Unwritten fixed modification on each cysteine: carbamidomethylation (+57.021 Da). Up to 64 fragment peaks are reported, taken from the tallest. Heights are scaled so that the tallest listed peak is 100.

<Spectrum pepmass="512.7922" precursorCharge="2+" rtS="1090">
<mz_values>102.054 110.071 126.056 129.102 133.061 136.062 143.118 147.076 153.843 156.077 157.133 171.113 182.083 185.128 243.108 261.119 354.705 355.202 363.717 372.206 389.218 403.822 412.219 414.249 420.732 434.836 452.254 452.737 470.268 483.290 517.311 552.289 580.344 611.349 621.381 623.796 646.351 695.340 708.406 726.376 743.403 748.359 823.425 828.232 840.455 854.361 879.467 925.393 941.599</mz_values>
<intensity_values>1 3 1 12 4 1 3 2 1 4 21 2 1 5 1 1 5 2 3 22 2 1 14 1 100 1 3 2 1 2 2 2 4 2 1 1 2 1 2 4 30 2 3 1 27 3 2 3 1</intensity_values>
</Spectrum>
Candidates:
1) ALPPEKKQN (prob. 0.99)
Modified residues: none
Chemical formula: C45H77N13O14
Calculated mass: 1023.5713 Da
Error: -1.4 ppm
Protein match: Heterogeneous nuclear ribonucleoprotein U (HNRNPU, Q00839)
Position in protein: 676-684
Taxon: Homo sapiens
Observed mass: 1023.570 Da
Residues the ladder does not order: A1-L2
Assigned peaks:
m/z 102.054: imm. E
m/z 133.061: y1
m/z 157.133: a2
m/z 185.128: b2
m/z 243.108: y2-H2O
m/z 261.119: y2
m/z 372.206: y6++
m/z 389.218: y3
m/z 412.219: y7-NH3++
m/z 420.732: y7++
m/z 483.290: internal PEKK
m/z 517.311: y4
m/z 580.344: internal PPEKK
m/z 611.349: internal PEKKQ
m/z 646.351: y5
m/z 708.406: internal PPEKKQ
m/z 726.376: y6-NH3
m/z 743.403: y6
m/z 823.425: y7-NH3
m/z 840.455: y7

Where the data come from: Species of origin: Homo sapiens. Tandem mass spectra were obtained by HCD.